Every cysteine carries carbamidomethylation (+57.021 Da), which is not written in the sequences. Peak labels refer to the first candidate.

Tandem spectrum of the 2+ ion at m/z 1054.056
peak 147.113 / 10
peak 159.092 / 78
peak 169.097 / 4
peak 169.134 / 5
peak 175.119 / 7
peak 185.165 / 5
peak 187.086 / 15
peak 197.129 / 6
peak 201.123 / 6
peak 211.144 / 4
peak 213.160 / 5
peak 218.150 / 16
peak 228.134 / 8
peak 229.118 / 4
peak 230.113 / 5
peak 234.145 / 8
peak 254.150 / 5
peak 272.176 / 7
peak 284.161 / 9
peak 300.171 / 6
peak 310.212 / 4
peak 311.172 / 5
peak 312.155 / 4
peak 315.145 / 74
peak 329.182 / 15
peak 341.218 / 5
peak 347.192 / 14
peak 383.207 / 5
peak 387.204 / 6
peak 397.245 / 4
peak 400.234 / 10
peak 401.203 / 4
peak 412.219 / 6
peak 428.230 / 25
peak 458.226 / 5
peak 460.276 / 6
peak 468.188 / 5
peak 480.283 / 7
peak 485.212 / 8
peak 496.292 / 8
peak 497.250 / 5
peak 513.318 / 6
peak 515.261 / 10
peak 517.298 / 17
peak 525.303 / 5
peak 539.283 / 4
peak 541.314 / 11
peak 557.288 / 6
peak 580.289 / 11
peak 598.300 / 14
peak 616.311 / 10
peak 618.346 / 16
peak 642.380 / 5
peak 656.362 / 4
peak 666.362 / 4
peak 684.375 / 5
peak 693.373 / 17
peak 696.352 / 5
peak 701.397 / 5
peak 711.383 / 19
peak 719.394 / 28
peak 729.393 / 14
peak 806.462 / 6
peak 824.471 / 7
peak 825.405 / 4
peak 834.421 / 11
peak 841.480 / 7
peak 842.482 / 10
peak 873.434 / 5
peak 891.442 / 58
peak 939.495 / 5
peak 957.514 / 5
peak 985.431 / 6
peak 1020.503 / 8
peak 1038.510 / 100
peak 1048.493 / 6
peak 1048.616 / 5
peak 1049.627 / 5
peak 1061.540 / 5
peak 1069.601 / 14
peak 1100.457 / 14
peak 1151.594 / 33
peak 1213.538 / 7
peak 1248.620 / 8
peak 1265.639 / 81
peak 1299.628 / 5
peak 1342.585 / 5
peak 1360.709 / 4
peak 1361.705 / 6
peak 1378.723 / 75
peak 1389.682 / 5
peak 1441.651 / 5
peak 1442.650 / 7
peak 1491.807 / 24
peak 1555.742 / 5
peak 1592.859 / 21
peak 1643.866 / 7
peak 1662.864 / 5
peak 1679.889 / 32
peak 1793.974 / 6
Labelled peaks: 147.113 [y1+]; 218.150 [y2+]; 347.192 [y3+]; 460.276 [y4+]; 517.298 [y5+]; 618.346 [y6+]; 719.394 [y7+]; 834.421 [y8+]; 891.442 [y9+]; 1038.510 [y10+]; 1151.594 [y11+]; 1265.639 [y12+]; 1378.723 [y13+]; 1491.807 [y14+]; 1592.859 [y15+]; 1679.889 [y16+]; 315.145 [b3+]; 428.230 [b4+]; 515.261 [b5+]; 616.311 [b6+]; 729.393 [b7+]; 842.482 [b8+]; 1069.601 [b10+]; 201.123 [y2-NH3+]; 329.182 [y3-H2O+]; 873.434 [y9-H2O+]; 1020.503 [y10-H2O+]; 1248.620 [y12-NH3+]; 1360.709 [y13-H2O+]; 1361.705 [y13-NH3+]; 1662.864 [y16-NH3+]; 497.250 [b5-H2O+]; 598.300 [b6-H2O+]; 711.383 [b7-H2O+]; 824.471 [b8-H2O+]; 939.495 [b9-NH3+]; 400.234 [a4+]; 701.397 [a7+]; 228.134 [LN internal]; 272.176 [WL-CO internal]; 300.171 [WL internal]; 341.218 [LLN internal]; 387.204 [WLS internal]; 401.203 [TGLE internal]; 159.092 [immonium W]
Suggested sequence: GAWLSTLLNIFGDTTGLEAK
Assignment confidence: very strong
Elemental formula: C96H151N23O30
Theoretical neutral mass: 2106.0997 Da
Share of listed intensity explained: 73%
Residues the ladder does not order: G1-W3

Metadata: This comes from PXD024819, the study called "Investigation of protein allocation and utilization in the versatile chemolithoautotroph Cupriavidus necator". Sampled organism(s): Cupriavidus necator H16. Digest: trypsin. Instrument used: Q Exactive HF. Fragmentation used: HCD.